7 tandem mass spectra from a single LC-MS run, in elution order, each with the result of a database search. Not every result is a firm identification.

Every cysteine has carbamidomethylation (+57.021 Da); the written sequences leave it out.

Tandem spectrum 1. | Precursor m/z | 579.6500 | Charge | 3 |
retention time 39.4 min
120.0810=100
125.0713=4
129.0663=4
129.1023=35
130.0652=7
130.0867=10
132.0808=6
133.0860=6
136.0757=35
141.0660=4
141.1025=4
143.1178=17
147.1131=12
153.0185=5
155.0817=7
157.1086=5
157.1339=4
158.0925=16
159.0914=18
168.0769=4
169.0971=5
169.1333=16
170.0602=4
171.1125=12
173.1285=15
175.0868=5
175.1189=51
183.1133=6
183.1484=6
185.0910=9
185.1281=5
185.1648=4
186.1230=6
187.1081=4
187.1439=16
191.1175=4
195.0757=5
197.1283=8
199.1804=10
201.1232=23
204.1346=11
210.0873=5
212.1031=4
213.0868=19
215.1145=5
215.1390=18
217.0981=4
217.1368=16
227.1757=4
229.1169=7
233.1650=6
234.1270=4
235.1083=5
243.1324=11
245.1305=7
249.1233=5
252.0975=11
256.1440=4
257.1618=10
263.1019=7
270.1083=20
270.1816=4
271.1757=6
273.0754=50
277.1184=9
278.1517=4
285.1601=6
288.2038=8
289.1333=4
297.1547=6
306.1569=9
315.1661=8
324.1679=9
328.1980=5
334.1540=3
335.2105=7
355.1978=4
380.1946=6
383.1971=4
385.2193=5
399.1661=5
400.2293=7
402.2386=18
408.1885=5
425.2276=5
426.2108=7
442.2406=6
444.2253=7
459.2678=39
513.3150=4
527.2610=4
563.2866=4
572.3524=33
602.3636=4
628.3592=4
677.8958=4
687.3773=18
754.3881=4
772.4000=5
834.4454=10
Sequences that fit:
1. QGKFEVTIFDLGGGIR - good
Peak identities: 120.0810 (imm. F) | 157.1086 (y1-H2O) | 158.0925 (a2) | 168.0769 (b2-H2O) | 175.1189 (y1) | 271.1757 (y2-NH3) | 288.2038 (y2) | 297.1547 (b3-NH3) | 328.1980 (y3-NH3) | 385.2193 (y4-NH3) | 442.2406 (y5-NH3) | 444.2253 (b4-NH3) | 459.2678 (y5) | 572.3524 (y6) | 687.3773 (y7) | 772.4000 (b7-H2O) | 834.4454 (y8)

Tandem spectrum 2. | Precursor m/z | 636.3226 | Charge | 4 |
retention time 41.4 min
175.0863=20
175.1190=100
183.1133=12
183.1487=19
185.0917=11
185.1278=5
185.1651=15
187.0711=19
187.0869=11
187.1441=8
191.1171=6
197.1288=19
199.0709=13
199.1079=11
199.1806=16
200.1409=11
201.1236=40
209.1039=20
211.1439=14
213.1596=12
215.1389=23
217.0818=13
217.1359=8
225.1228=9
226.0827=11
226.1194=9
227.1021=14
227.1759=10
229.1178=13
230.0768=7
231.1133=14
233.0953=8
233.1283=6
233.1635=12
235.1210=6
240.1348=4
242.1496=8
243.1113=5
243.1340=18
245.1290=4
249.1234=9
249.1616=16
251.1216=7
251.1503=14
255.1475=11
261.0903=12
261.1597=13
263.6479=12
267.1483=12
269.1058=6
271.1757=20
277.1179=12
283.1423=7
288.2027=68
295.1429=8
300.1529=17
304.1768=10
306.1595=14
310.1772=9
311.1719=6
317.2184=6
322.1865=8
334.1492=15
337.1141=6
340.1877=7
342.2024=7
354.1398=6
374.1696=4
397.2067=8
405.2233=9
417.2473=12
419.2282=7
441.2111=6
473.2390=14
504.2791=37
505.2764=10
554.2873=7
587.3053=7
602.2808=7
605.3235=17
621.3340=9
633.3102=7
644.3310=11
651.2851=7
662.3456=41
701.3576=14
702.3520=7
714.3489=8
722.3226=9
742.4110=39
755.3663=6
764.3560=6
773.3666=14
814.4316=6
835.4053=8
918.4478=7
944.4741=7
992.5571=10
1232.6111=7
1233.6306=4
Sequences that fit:
1. LGEFWLGNDNIHALTAQGTSELR - good
Peak identities: 175.1190 (y1) | 271.1757 (y2-NH3) | 288.2027 (y2) | 300.1529 (b3) | 322.1865 (internal IHA) | 374.1696 (internal QGTS) | 417.2473 (y3) | 473.2390 (y9-NH3++) | 504.2791 (y4) | 587.3053 (y5-H2O) | 605.3235 (y5) | 633.3102 (b5) | 644.3310 (y6-H2O) | 662.3456 (y6) | 773.3666 (y7-NH3) | 944.4741 (y9-H2O)

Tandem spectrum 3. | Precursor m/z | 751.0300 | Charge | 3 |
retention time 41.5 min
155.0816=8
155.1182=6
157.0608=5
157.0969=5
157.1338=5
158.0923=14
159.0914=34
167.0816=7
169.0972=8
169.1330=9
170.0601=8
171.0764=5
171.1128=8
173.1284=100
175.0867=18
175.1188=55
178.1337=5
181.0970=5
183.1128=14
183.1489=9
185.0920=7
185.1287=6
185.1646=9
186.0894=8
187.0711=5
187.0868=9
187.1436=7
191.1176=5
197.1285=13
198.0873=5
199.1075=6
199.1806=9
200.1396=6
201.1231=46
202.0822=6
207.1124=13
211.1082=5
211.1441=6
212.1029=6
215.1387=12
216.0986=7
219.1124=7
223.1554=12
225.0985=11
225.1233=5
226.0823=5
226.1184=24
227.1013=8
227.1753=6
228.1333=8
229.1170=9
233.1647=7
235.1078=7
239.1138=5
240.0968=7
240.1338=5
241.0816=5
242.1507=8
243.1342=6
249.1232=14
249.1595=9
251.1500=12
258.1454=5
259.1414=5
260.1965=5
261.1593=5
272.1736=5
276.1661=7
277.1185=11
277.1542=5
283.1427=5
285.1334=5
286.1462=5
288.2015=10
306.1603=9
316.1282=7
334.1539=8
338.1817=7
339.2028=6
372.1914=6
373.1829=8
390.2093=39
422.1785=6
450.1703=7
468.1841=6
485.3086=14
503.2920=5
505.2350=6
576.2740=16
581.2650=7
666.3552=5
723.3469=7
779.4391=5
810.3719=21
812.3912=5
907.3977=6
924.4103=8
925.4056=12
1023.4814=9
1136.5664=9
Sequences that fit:
1. SLFWEN(deam)SHLLVNSFADNTR - good
Peak identities: 158.0923 (y1-NH3) | 159.0914 (imm. W) | 173.1284 (a2) | 175.1188 (y1) | 183.1128 (b2-H2O) | 201.1231 (b2) | 259.1414 (y2-NH3) | 276.1661 (y2) | 338.1817 (internal SHL) | 373.1829 (y3-NH3) | 390.2093 (y3) | 505.2350 (y4) | 576.2740 (y5) | 723.3469 (y6) | 810.3719 (y7) | 924.4103 (y8) | 1023.4814 (y9) | 1136.5664 (y10)

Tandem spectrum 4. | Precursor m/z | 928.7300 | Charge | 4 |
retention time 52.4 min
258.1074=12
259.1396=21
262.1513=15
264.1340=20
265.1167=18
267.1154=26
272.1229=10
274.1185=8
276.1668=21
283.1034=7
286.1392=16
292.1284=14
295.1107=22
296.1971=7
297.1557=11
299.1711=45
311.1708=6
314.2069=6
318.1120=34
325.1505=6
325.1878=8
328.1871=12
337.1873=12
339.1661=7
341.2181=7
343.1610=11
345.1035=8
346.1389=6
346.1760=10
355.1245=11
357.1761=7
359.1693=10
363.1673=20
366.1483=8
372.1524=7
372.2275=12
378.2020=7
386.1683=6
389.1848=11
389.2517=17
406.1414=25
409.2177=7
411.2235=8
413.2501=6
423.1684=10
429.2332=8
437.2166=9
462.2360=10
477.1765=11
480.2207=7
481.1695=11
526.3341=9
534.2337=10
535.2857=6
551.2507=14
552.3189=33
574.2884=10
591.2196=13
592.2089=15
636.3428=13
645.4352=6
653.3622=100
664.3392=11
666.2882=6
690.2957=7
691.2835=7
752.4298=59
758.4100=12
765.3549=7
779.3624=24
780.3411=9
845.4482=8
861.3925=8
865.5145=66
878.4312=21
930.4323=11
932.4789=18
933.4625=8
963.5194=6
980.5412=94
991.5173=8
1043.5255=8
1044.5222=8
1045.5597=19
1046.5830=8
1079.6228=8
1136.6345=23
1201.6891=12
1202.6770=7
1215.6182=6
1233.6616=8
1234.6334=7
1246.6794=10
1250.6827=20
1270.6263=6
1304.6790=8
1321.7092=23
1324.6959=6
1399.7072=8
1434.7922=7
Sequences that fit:
1. VAQYMADVLEDSKDKVQENLLANGVDLVTYITR isolated at M+1 - good
Peak identities: 258.1074 (internal QE) | 259.1396 (y2-NH3) | 264.1340 (internal QY-CO) | 265.1167 (internal TY) | 267.1154 (internal YM-CO) | 272.1229 (internal GVD) | 276.1668 (y2) | 286.1392 (internal ADV) | 292.1284 (internal QY) | 295.1107 (internal YM) | 296.1971 (internal LVT-H2O) | 299.1711 (b3) | 314.2069 (internal LVT) | 318.1120 (internal MAD) | 328.1871 (internal DVL) | 339.1661 (internal VQE-H2O) | 341.2181 (internal NLL) | 357.1761 (internal VQE) | 363.1673 (internal AQY) | 366.1483 (internal YMA) | 372.1524 (internal QEN) | 372.2275 (y3-NH3) | 378.2020 (internal TYI) | 386.1683 (internal NGVD) | 389.2517 (y3) | 423.1684 (internal QYM) | 429.2332 (internal DLVT) | 462.2360 (b4) | 535.2857 (y4-NH3) | 552.3189 (y4) | 636.3428 (y5-NH3) | 653.3622 (y5) | 752.4298 (y6) | 861.3925 (b8-NH3) | 865.5145 (y7) | 963.5194 (y8-NH3) | 980.5412 (y8) | 1079.6228 (y9) | 1136.6345 (y10) | 1233.6616 (y11-NH3) | 1250.6827 (y11) | 1304.6790 (y12-NH3) | 1321.7092 (y12) | 1434.7922 (y13)

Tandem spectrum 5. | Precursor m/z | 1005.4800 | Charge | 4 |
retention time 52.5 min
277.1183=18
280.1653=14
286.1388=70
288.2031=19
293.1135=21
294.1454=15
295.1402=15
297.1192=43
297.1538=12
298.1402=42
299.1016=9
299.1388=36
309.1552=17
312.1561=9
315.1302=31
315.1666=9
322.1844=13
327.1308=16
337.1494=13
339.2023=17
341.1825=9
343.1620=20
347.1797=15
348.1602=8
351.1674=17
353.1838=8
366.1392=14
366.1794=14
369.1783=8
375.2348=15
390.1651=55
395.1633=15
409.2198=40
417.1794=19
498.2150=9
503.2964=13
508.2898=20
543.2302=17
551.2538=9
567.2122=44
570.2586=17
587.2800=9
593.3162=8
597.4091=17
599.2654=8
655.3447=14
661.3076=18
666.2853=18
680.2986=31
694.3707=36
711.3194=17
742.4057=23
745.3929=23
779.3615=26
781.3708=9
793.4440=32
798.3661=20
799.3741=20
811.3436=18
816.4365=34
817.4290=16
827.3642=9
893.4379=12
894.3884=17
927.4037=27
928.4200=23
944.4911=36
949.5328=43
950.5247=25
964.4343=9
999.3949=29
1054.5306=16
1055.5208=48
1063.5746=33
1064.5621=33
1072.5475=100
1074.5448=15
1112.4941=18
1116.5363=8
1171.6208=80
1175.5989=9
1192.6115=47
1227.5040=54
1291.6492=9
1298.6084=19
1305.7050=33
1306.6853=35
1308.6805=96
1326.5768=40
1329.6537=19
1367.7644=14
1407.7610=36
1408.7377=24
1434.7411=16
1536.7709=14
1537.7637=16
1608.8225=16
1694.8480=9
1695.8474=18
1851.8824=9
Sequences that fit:
1. DLGMMIHEQGDVIDSIEANVENAEVHVQQANQQLSR isolated at M+1 - tentative
2. DLGMMIHEQGDVIDSIEANVEN(deam)AEVHVQQANQQLSR - speculative
3. DLGMMIHEQGDVIDSIEAN(deam)VENAEVHVQQANQQLSR - speculative
Peak identities (first sequence): 286.1388 (b3) | 297.1192 (internal EQG-H2O) | 315.1302 (internal EQG) | 343.1620 (internal NVE) | 366.1794 (internal EVH) | 375.2348 (y3) | 417.1794 (b4) | 503.2964 (y4) | 661.3076 (b6) | 711.3194 (b13-H2O++) | 745.3929 (y6) | 798.3661 (b7) | 799.3741 (b7 iso1) | 816.4365 (y7) | 927.4037 (b8) | 944.4911 (y8) | 1054.5306 (y9-H2O) | 1055.5208 (y9-NH3) | 1072.5475 (y9) | 1112.4941 (b10) | 1171.6208 (y10) | 1227.5040 (b11) | 1291.6492 (y11-NH3) | 1308.6805 (y11) | 1326.5768 (b12) | 1407.7610 (y12) | 1536.7709 (y13) | 1537.7637 (y28-NH3++)

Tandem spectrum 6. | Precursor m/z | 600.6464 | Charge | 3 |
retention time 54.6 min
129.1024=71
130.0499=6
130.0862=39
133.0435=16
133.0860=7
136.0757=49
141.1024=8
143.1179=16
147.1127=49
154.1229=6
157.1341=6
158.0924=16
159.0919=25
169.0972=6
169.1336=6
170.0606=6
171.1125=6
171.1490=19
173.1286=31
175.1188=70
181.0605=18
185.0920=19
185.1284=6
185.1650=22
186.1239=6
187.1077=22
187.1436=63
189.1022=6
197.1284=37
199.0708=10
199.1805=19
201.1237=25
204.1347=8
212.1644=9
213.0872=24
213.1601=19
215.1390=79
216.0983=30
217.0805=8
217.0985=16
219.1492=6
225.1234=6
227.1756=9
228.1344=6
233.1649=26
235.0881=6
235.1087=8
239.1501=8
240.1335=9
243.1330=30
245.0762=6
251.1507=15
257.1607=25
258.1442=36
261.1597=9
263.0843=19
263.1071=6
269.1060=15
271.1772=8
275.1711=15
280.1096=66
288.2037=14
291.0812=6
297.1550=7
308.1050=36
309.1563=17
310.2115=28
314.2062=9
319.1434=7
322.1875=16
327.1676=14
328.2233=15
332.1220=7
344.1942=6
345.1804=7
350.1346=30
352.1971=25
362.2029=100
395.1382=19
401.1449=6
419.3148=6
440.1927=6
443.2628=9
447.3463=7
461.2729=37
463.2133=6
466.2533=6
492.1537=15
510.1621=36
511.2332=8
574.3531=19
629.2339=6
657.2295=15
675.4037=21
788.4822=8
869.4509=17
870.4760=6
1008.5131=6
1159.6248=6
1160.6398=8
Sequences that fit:
1. CFSDFIELLTLVSQK - firm
Peak identities: 129.1024 (y1-H2O) | 130.0862 (y1-NH3) | 133.0435 (a1) | 147.1127 (y1) | 257.1607 (y2-H2O) | 258.1442 (y2-NH3) | 275.1711 (y2) | 280.1096 (a2) | 308.1050 (b2) | 310.2115 (internal LLT-H2O) | 314.2062 (internal TLV) | 328.2233 (internal LLT) | 332.1220 (internal FSD-H2O) | 344.1942 (y3-H2O) | 345.1804 (y3-NH3) | 350.1346 (internal FSD) | 362.2029 (y3) | 395.1382 (b3) | 443.2628 (y4-H2O) | 461.2729 (y4) | 492.1537 (b4-H2O) | 510.1621 (b4) | 574.3531 (y5) | 629.2339 (a5) | 657.2295 (b5) | 675.4037 (y6) | 788.4822 (y7)

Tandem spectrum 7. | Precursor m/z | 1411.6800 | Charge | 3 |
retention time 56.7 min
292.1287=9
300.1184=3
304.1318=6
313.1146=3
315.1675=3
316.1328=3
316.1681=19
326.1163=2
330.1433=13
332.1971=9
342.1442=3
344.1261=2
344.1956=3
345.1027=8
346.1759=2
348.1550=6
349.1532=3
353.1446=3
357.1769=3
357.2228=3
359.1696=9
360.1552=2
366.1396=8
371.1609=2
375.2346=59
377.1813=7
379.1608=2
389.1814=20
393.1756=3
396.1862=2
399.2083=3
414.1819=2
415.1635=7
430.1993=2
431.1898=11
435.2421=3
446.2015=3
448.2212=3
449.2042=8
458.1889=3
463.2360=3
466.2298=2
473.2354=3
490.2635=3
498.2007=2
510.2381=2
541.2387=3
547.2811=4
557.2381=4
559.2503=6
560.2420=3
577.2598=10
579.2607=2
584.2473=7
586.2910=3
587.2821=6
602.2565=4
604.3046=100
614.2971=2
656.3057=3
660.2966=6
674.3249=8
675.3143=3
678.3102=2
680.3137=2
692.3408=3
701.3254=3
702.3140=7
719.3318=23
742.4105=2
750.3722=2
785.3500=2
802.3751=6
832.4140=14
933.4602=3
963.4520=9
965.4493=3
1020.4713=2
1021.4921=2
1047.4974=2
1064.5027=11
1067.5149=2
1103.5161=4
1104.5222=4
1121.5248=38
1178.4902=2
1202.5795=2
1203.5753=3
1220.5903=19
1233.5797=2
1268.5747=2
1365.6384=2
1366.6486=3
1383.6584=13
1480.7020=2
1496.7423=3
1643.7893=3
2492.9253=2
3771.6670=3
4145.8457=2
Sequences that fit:
1. MALFQTPSYTQPYQGSSVTLSTEAFLYVGTMLDGGDLSR isolated at M+1 - good
Peak identities: 292.1287 (internal YQ) | 316.1681 (b3) | 330.1433 (internal PSY-H2O) | 332.1971 (internal ALF) | 345.1027 (internal DGGD) | 346.1759 (internal TML) | 348.1550 (internal PSY) | 357.2228 (y3-H2O) | 359.1696 (internal FQT-H2O) | 360.1552 (internal MLD) | 375.2346 (y3) | 377.1813 (internal FQT) | 389.1814 (internal QPY) | 393.1756 (internal YTQ) | 435.2421 (a4) | 446.2015 (internal PYQG) | 449.2042 (internal TPSY) | 463.2360 (b4) | 473.2354 (y4-NH3) | 490.2635 (y4) | 547.2811 (y5) | 577.2598 (internal PSYTQ) | 586.2910 (y6-H2O) | 587.2821 (y6-NH3) | 604.3046 (y6) | 674.3249 (b6-H2O) | 675.3143 (b6-NH3) | 692.3408 (b6) | 701.3254 (y7-H2O) | 719.3318 (y7) | 832.4140 (y8) | 963.4520 (y9) | 1064.5027 (y10) | 1103.5161 (y11-H2O) | 1104.5222 (y11-H2O iso1) | 1121.5248 (y11) | 1202.5795 (y12-H2O) | 1203.5753 (y12-NH3) | 1220.5903 (y12) | 1365.6384 (b12) | 1366.6486 (b12 iso1) | 1383.6584 (y13) | 1496.7423 (y14) | 1643.7893 (y15)

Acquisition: Taxonomy: Homo sapiens. Experimental condition: material: urinary exosomes. Digest: trypsin. MS2 fragmentation method: HCD.